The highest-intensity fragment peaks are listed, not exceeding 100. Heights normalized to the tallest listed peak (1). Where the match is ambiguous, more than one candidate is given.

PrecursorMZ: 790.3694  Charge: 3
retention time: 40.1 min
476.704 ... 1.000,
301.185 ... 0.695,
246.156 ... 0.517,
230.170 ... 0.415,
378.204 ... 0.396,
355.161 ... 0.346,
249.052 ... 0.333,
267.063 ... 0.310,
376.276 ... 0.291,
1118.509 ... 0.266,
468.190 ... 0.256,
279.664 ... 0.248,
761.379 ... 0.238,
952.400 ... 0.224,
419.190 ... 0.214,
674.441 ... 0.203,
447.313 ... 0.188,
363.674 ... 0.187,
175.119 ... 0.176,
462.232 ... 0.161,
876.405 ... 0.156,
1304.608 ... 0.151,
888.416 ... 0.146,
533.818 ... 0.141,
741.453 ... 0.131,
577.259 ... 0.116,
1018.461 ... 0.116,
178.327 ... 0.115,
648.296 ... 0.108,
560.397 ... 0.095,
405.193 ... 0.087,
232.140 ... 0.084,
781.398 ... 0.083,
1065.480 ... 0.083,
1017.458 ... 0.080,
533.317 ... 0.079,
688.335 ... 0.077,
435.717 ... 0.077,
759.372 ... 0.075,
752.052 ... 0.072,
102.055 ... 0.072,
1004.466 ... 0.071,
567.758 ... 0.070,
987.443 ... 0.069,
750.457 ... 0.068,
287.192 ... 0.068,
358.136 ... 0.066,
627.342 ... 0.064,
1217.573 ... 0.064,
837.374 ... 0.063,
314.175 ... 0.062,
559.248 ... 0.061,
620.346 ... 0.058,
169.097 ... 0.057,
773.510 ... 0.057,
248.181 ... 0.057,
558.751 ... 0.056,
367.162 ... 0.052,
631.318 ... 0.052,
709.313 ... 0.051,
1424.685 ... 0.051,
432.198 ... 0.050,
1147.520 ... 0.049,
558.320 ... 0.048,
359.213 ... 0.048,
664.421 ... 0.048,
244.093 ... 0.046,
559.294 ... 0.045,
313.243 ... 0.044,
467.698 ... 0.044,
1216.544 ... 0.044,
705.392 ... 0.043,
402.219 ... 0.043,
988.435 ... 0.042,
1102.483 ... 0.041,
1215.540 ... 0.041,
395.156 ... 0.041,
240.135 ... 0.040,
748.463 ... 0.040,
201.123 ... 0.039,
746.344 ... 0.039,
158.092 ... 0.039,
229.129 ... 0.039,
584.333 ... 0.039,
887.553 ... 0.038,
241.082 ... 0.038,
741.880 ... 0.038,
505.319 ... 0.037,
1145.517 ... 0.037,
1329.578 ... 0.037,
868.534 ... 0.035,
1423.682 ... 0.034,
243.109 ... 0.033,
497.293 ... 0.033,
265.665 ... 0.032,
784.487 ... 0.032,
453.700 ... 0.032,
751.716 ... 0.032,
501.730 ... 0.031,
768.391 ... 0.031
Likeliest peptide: (+229.16)-GDRC(+47.98)QDLSVNQDLADTDAR
Match confidence: 90%
Alternatives: none
PTMs: a TMT 6/10/11-plex tag on the N-terminus and trioxidation on C4; Formula: C89[13C]4H154N29[15N]O40S; Backbone bonds with an ion: 17 of 18; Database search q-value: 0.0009; From protein: Annexin A1 (Anxa1, P10107); Residues: 186-204; Protein's organism: Mus musculus; Order not shown by the fragments: T16-D17
Ions assigned: 175.119 -> y_1; 246.156 -> y_2; 462.232 -> y_4; 577.259 -> y_5; 648.296 -> y_6; 761.379 -> y_7; 876.405 -> y_8; 1004.466 -> y_9; 1118.509 -> y_10; 1217.573 -> y_11; 1304.608 -> y_12; 287.192 -> b_1; 402.219 -> b_2; 558.320 -> b_3; 279.664 -> b_3²⁺; 709.313 -> b_4; 355.161 -> b_4²⁺; 837.374 -> b_5; 419.190 -> b_5²⁺; 952.400 -> b_6; 476.704 -> b_6²⁺; 1065.480 -> b_7; 158.092 -> y_1-NH3; 229.129 -> y_2-NH3; 559.248 -> y_5-H2O; 987.443 -> y_9-NH3; 467.698 -> b_6-H2O²⁺; 468.190 -> b_6-NH3²⁺; 567.758 -> b_8-H2O²⁺; 201.123 -> LS internal; 243.109 -> NQ internal; 244.093 -> QD internal; 358.136 -> NQD internal; 230.170 -> tag ion

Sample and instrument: Sample origin: Mus musculus. Sample conditions: strain: C57BL/6J; material: quadriceps muscle; extract: TiO2 phosphopeptide enrichment (acetyl-lysine flow-through); sex: male; mixed groups: young, aged, aged + Corylin, pooled reference. Cleavage enzyme: trypsin. Note that the instrument was Orbitrap Fusion Lumos.